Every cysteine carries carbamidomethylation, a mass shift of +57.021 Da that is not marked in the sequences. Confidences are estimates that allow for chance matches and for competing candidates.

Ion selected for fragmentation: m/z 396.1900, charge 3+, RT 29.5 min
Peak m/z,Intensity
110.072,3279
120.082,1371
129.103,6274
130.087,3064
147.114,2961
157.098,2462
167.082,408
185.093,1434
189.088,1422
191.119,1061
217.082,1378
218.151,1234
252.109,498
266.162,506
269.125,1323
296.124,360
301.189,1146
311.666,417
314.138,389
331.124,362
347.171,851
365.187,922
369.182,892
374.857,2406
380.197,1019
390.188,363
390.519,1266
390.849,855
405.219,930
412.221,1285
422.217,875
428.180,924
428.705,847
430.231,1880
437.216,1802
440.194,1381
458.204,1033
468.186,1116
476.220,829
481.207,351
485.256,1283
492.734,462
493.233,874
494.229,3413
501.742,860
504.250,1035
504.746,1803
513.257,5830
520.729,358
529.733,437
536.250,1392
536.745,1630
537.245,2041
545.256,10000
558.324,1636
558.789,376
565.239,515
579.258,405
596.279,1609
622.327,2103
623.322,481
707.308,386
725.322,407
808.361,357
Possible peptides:
- PSENHKEM(+15.99)AK	99%
Formula: C48H79N15O18S; Theoretical neutral mass: 1185.5448 Da; Matched intensity: 79%; Protein: Mitochondrial import receptor subunit TOM34 (TOMM34, Q15785); Organism: Homo sapiens; Precursor neutral mass: 1185.548 Da; Order not fixed by the main ion series: none
Peak annotations: {"110.072": "Imm-H", "129.103": "y1-H2O", "130.087": "y1-NH3", "147.114": "y1", "157.098": "a2", "167.082": "b2-H2O", "185.093": "b2", "189.088": "SE-CO internal", "217.082": "SE internal", "218.151": "y2", "252.109": "NH internal", "266.162": "HK internal", "296.124": "b3-H2O", "301.189": "y3-CH4SO", "311.666": "y5++", "314.138": "b3", "331.124": "SEN internal", "347.171": "b6++", "365.187": "y3", "374.857": "p-CH4SO+++", "380.197": "y6++", "390.188": "p-H2O+++", "390.519": "p-NH3+++", "405.219": "y7-CH4SO++", "428.180": "b4", "428.705": "y7-NH3++", "430.231": "y4-CH4SO", "437.216": "y7++", "468.186": "SENH internal", "476.220": "y4-H2O", "492.734": "y8-H2O++", "494.229": "y4", "501.742": "y8++", "513.257": "y9-CH4SO++", "520.729": "b9++", "536.250": "y9-H2O++", "536.745": "y9-NH3++", "537.245": "a5", "545.256": "y9++", "558.324": "y5-CH4SO", "565.239": "b5", "622.327": "y5"}

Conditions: Source organism: Homo sapiens. Peptides were fragmented with HCD.